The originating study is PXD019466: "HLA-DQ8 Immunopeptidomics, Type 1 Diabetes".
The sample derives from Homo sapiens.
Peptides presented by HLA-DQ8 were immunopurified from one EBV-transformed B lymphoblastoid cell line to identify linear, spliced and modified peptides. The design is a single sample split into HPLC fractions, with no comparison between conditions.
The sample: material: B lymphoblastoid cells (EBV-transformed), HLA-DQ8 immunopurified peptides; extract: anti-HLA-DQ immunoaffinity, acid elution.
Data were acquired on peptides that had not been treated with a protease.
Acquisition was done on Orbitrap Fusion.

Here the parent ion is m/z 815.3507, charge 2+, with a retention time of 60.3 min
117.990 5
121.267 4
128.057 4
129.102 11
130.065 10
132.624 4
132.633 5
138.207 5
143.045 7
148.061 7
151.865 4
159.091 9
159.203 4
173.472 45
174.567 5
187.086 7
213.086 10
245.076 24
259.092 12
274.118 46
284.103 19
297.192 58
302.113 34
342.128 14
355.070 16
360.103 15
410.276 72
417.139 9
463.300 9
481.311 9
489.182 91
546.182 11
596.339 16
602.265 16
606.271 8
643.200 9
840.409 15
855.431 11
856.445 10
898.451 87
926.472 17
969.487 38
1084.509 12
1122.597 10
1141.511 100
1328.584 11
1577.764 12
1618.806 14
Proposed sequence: DWDEDAPAKIPDEE (99%)
Modifications: none
Cleavages seen: 8 of 13
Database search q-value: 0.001
Protein: Calnexin (CANX, P27824)
Location: 303-316
Residues the ladder does not order: D1-W2, P7-K9, P11-E13
Ions assigned:
148.061	y1
159.091	immonium W
213.086	int PD
245.076	int DE
259.092	y2-H2O
274.118	a2
284.103	b2-H2O
297.192	int PAK
302.113	b2
342.128	int PDE
360.103	int DED
410.276	int PAKI
417.139	b3
489.182	y4
546.182	b4
602.265	y5
643.200	b5-H2O
898.451	y8
969.487	y9
1084.509	y10
1141.511	b10
1328.584	y12